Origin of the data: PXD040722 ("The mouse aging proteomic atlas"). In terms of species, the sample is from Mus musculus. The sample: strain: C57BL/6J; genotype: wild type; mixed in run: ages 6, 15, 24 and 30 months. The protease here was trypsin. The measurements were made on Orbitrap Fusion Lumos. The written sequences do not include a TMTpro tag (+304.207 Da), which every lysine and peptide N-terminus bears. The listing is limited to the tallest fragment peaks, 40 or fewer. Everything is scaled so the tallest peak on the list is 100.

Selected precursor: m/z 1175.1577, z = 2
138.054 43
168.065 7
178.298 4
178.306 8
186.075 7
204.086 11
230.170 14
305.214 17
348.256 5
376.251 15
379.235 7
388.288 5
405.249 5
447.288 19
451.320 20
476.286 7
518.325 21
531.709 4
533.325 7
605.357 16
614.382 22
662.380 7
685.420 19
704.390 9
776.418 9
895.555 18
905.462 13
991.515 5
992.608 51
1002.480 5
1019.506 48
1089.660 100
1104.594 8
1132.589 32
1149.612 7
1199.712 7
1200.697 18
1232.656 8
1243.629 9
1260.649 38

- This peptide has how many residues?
  17 residues long.

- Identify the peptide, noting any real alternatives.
  - AAASGNENIQPPPLAYK	0.99

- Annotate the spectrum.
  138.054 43 ?
168.065 7 ?
178.298 4 ?
178.306 8 ?
186.075 7 ?
204.086 11 ?
230.170 14 ?
305.214 17 whole tag
348.256 5 a1
376.251 15 b1
379.235 7 internal PPLA
388.288 5 ?
405.249 5 internal PPPL
447.288 19 b2
451.320 20 y1
476.286 7 internal PPPLA
518.325 21 b3
531.709 4 ?
533.325 7 ?
605.357 16 b4
614.382 22 y2
662.380 7 b5
685.420 19 y3
704.390 9 ?
776.418 9 b6
895.555 18 y5
905.462 13 b7
991.515 5 a8
992.608 51 y6
1002.480 5 b8-NH3
1019.506 48 b8
1089.660 100 y7
1104.594 8 a9
1132.589 32 b9
1149.612 7 ?
1199.712 7 ?
1200.697 18 y8-NH3
1232.656 8 a10
1243.629 9 b10-NH3
1260.649 38 b10

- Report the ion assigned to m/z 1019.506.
  m/z 1019.506 is identified as b8, representing the first 8 residues (AAASGNEN), charge 1+.

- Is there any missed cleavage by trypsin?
  The peptide contains none.